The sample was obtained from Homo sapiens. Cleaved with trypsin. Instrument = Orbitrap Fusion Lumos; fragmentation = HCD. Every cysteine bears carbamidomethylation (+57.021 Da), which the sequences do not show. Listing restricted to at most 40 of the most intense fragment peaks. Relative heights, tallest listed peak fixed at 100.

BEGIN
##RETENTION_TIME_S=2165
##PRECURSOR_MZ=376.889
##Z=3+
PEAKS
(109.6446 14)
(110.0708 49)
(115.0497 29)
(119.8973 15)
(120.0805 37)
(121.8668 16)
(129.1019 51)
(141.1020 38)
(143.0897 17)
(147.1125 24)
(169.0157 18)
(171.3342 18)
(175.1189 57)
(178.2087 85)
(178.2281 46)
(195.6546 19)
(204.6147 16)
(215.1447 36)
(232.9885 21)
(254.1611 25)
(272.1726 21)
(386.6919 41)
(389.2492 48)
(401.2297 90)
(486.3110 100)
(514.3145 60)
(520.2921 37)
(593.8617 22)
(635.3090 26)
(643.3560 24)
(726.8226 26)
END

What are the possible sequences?
RPFLEPK(gg)K - 99%

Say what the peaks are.
401.2297: b3, 514.3145: b4, 129.1019: y1-H2O, 389.2492: y2, 120.0805: Imm-F, 254.1611: b2, 147.1125: y1, 643.3560: b5

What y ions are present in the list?
y1 and y2.